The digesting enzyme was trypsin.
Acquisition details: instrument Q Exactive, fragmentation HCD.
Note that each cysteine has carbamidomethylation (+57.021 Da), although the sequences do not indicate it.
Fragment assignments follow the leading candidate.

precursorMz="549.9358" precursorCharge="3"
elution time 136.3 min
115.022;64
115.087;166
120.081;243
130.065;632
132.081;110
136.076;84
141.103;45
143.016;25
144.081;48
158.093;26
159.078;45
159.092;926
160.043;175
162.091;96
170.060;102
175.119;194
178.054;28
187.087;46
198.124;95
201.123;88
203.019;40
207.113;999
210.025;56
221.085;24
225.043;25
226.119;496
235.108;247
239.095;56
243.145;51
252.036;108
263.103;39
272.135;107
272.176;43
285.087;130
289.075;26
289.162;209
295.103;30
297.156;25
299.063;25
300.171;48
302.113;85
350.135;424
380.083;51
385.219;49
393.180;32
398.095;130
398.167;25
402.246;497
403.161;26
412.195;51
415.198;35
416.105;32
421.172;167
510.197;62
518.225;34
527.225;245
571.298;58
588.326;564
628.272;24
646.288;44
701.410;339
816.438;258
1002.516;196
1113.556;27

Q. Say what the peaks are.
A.
ion	m/z
y1 +R	175.119
y2 +N	289.162
y3 +L	402.246
y4 +W	588.326
y5 +L	701.410
y6 +D	816.438
y7 +W	1002.516
b2 +SF	235.108
b3 +D	350.135
b4 +A	421.172
b5 +P	518.225
b6 +Q	646.288
y1-NH3	158.093
y2-NH3	272.135
y3-NH3	385.219
y4-NH3	571.298
y8-NH3	1113.556
b4-H2O	403.161
b6-H2O	628.272
a2	207.113
a4	393.180
internal-PQ-CO	198.124
internal-PQ	226.119
internal-FD	263.103
internal-LW-CO	272.176
internal-APQ	297.156
internal-LW	300.171
internal-WD	302.113
internal-PQW	412.195
internal-WDL	415.198
internal-PQWD	527.225
immonium F	120.081
immonium W	159.092

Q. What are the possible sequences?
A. SFDAPQWDLWLNR (0.99)

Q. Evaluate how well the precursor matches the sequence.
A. We calculate m/z 549.9353, so the error is +0.9 ppm.

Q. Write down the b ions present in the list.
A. b2, b3, b4, b5 and b6.

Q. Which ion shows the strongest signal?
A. m/z 207.113 is labelled a2, which refers to the first 2 residues (SF), charge 1+, minus CO.